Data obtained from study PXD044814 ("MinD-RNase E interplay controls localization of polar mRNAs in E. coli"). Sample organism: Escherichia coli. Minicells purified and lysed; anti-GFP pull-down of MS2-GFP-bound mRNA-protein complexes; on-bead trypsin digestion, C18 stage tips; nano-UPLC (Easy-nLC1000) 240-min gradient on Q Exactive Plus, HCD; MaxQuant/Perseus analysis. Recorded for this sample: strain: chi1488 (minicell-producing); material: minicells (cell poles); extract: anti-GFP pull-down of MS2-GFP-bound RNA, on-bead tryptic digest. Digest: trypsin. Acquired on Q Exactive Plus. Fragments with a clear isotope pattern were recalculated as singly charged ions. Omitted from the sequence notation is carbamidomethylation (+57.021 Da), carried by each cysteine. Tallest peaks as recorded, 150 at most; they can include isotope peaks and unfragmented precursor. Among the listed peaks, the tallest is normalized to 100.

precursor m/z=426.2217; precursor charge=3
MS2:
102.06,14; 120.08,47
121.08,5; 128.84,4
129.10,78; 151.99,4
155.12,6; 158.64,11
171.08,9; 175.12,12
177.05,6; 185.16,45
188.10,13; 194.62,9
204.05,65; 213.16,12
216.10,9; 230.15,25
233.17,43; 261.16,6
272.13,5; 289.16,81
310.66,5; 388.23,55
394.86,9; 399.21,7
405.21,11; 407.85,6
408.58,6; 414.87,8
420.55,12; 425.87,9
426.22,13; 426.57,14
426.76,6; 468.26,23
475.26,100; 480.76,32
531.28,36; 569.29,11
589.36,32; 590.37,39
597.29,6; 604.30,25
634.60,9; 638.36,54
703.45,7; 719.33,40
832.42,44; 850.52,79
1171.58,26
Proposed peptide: NTTKLDESVNR
ID confidence: 99%
Modified residues: none
Error: +1.1 ppm
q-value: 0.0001
Protein: LPS-assembly protein LptD (lptD, Q8XA13)
Annotated peaks: 102.06 E immonium, 175.12 y(1), 188.10 a(2), 194.62 y(3)^2, 216.10 b(2), 272.13 y(2)-17, 289.16 y(2), 388.23 y(3), 420.55 precursor-17^3, 475.26 y(4), 480.76 y(8)^2, 531.28 y(9)^2, 604.30 y(5), 719.33 y(6), 832.42 y(7)